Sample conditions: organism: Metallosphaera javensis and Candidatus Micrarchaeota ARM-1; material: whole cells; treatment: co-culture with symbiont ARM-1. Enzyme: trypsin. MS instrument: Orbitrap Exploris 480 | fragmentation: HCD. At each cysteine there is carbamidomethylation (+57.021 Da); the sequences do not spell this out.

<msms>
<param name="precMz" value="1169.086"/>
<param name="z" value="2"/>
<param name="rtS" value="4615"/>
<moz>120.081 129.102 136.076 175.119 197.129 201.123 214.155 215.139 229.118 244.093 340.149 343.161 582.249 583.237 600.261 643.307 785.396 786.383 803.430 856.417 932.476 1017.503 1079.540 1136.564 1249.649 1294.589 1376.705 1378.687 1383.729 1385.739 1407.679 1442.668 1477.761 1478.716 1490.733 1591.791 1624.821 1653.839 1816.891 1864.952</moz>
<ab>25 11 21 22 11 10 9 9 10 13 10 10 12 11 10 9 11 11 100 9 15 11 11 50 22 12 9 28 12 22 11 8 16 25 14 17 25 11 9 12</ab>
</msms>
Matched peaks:
| m/z | ion |
|---|---|
| 803.43 | y7 |
| 932.48 | y8 |
| 1079.54 | y9 |
| 1136.56 | y10 |
| 1249.65 | y11 |
| 1378.69 | y12 |
| 1477.76 | y13 |
| 1624.82 | y14 |
| 600.26 | b6 |
| 129.10 | y1-H2O |
| 201.12 | y2-NH3 |
| 340.15 | b3-H2O |
| 582.25 | b6-H2O |
| 583.24 | b6-NH3 |
| 215.14 | a2 |
| 229.12 | int. ID |
| 120.08 | Imm-F |
Ranked matches:
  EIDANGIFVEIGFEPPTE[Methyl]FAK	very weak
  EIDANGIFVEIGFEPPTEFAK[Methyl]	very weak
Observed mass: 2336.157 Da